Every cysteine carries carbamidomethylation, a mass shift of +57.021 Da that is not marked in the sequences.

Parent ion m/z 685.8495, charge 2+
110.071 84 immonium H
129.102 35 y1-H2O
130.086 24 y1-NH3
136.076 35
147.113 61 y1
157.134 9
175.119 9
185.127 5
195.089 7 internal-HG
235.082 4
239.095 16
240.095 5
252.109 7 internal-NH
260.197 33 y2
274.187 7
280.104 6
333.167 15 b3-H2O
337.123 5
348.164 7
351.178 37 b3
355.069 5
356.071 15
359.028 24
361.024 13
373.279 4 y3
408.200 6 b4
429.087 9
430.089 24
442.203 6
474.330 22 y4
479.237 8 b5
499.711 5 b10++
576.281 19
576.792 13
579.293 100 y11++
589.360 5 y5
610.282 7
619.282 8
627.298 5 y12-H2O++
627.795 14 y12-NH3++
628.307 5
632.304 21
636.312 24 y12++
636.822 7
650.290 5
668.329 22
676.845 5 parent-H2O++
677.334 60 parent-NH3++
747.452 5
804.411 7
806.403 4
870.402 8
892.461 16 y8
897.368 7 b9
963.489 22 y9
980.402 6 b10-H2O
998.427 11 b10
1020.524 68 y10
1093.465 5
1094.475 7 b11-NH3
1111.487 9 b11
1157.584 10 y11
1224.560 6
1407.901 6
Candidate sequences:
* VNHGASSEDTLLK (confidence 0.99)
Elemental formula: C57H95N17O22; Monoisotopic mass: 1369.6838 Da; Share of listed intensity explained: 67%; Bonds covered: 10 of 12; Protein match: Ubiquitin carboxyl-terminal hydrolase isozyme L1 (UCHL1, P09936); Position in protein: 183-195; Protein's organism: Homo sapiens

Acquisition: Species of origin: Homo sapiens. The sample: run type: fraction series; strain: Hep3B; material: cells; health: hepatocellular carcinoma; method: Q Exactive, data-dependent LC-MS/MS; fraction: fraction 19. Frag. method: HCD.